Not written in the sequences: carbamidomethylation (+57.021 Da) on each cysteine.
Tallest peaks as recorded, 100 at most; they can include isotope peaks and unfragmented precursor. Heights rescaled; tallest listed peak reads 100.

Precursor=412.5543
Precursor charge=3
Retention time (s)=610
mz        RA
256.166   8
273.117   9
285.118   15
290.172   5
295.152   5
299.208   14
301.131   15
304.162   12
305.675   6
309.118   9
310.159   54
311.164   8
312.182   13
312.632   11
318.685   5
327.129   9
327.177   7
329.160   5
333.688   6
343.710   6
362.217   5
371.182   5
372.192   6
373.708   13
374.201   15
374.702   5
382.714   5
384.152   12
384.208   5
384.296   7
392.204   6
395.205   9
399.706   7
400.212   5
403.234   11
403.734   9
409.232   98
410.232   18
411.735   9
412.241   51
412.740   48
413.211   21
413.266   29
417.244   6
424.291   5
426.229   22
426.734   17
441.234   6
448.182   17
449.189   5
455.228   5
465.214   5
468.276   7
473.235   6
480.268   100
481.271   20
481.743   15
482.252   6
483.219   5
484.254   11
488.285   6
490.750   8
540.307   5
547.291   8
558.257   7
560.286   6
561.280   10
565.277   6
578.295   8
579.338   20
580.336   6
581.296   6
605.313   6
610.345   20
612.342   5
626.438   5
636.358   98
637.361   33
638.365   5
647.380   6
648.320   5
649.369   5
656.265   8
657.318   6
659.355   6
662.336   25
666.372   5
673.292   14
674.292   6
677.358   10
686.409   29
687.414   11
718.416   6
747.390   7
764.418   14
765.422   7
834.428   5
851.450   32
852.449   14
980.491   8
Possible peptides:
1. AALESQGVAPHR (confidence 99%)
Monoisotopic mass: 1234.6418 Da
Precursor mass error: -0.6 ppm
Intensity explained: 45%
Backbone bonds with an ion: 9 of 11
Order not fixed by the main ion series: H11-R12
What each peak is:
y4: 480.268
y6: 636.358
y3: 409.232
y6 M+1: 637.361
y8: 851.450
y8++: 426.229
y5: 579.338
y4 M+1: 481.271
y3 M+1: 410.232
y8++ M+1: 426.734
y7-NH3++: 374.201
y9-H2O++: 481.743
y8 M+1: 852.449
y7: 764.418
y2: 312.182
b3: 256.166
y9++: 490.750
y9: 980.491
y10++: 547.291
y7-NH3: 747.390
y7 M+1: 765.422
y3-NH3: 392.204
b7: 657.318
y6++: 318.685
y6 M+2: 638.365
y8-NH3: 834.428
y2-NH3: 295.152
y5++: 290.172
y7-NH3++ M+1: 374.702
y7++: 382.714

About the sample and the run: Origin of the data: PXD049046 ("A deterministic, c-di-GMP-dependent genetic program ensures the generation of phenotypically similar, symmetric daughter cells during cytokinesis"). Organism: Myxococcus xanthus. Proteolytic enzyme: trypsin. Run on Orbitrap Exploris 480, fragmented with HCD.